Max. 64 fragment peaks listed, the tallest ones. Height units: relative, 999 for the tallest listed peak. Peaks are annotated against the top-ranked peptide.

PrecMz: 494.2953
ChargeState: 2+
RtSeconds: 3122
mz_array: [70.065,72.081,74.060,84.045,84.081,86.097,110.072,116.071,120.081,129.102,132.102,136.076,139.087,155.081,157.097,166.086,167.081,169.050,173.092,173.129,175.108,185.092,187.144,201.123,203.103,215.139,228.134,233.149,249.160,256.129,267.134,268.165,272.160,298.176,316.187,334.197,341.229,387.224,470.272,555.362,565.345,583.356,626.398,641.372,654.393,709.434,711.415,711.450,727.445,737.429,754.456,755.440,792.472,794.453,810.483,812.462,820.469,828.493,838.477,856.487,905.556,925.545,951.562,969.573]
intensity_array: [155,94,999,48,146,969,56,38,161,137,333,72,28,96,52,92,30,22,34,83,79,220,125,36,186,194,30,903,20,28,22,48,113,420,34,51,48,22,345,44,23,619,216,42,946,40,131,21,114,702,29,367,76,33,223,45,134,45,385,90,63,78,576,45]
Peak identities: y1 +L at 132.102, y2 +T at 233.149, y3 +T at 334.197, b3 +RAI at 341.229, b4 +E at 470.272, b5 +L at 583.356, b6 +A at 654.393, b7 +T at 755.440, b8 +T at 856.487, y2-H2O at 215.139, y3-H2O at 316.187, y4-H2O at 387.224, b5-H2O at 565.345, b7-H2O at 737.429, b8-H2O at 838.477, a5 at 555.362, a6 at 626.398, a7 at 727.445, a8 at 828.493, int. AT-H2O at 155.081, int. AT at 173.092, int. TT-CO at 175.108, int. TT-H2O at 185.092, int. TT at 203.103, immonium T at 74.060, immonium E-H2O at 84.045, immonium L/I at 86.097
Candidates, best first:
#1 RAIELATTL | very strong
Modifications: none | Calculated monoisotopic mass: 986.5760 Da | Error: +0.0 ppm | Share of listed intensity explained: 70% | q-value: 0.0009 | From protein: N-alpha-acetyltransferase 15, NatA auxiliary subunit (NAA15, Q9BXJ9)

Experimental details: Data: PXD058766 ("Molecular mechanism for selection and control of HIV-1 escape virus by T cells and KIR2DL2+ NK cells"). Species in the dataset: Homo sapiens and Human immunodeficiency virus 1. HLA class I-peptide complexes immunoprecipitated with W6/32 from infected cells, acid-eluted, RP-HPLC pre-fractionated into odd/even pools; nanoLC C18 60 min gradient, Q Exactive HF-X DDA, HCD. Sample details: strain: CD4.221-C*12:02; material: B lymphoblastoid cells; treatment: HIV-1 NL4-3 PolV472A infection; genotype: virus Pol V472A mutant; time: 3 days post infection; extract: HLA class I peptides (W6/32 immunoprecipitation); fraction: even fraction pool. The peptides under study were measured in the absence of a protease digestion step.